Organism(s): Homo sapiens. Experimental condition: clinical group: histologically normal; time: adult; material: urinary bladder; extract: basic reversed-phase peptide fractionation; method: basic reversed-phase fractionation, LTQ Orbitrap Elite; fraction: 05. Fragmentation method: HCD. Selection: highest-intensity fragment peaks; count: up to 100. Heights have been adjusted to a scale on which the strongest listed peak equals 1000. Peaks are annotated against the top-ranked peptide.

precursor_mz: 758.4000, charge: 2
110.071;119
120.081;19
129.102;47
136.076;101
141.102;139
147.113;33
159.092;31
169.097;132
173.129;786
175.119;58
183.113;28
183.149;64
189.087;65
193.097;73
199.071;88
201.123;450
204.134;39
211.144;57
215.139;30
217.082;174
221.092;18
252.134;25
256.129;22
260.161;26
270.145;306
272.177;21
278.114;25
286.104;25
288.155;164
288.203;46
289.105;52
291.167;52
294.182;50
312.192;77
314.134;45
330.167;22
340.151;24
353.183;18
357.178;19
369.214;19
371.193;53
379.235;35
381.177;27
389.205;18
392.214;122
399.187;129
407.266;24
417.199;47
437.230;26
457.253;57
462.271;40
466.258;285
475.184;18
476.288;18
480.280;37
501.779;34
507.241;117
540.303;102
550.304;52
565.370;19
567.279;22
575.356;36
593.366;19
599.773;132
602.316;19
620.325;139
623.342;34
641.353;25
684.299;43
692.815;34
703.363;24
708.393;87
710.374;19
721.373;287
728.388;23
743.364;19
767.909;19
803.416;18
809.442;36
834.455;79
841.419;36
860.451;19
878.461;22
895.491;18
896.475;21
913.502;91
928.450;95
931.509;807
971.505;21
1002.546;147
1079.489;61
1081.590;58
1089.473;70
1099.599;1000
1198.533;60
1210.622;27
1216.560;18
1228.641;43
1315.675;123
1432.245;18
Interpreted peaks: 147.113 y1+ +K, 204.134 y2+ +G, 291.167 y3+ +S, 392.214 y4+ +T, 507.241 y5+ +D, 620.325 y6+ +L, 721.373 y7+ +T, 834.455 y8+ +L, 931.509 y9+ +P, 466.258 y9++, 1002.546 y10+ +A, 501.779 y10++, 1099.599 y11+ +P, 550.304 y11++, 1228.641 y12+ +E, 1315.675 y13+ +S, 201.123 b2+ +SL, 288.155 b3+ +S, 417.199 b4+ +E, 896.475 b9+, 129.102 y1-H2O+, 602.316 y6-H2O+, 703.363 y7-H2O+, 913.502 y9-H2O+, 457.253 y9-H2O++, 1081.590 y11-H2O+, 1210.622 y12-H2O+, 183.113 b2-H2O+, 270.145 b3-H2O+, 399.187 b4-H2O+, 567.279 b6-H2O+, 878.461 b9-H2O+, 173.129 a2+, 260.161 a3+, 389.205 a4+, 141.102 PA-CO internal, 169.097 PA internal, 183.149 PL-CO internal, 189.087 TS internal, 199.071 SE-H2O internal, 211.144 PL internal, 215.139 LT internal, 217.082 SE internal, 294.182 PLT-H2O internal, 312.192 PLT internal, 314.134 SEP internal, 330.167 LSE internal, 379.235 PAPL internal, 480.280 PAPLT internal, 540.303 PLTLD internal, 593.366 PAPLTL internal, 641.353 PLTLDT internal
Ranking:
- SLSEPAPLTLDTSGK, near certain, 99%
Modifications: none | Chemical formula: C65H110N16O25 | Calculated monoisotopic mass: 1514.7828 Da | Error: +1.7 ppm | Bond coverage: 13 of 14 | Neutral mass: 1514.785 Da | Stretches of unproven order: S1-L2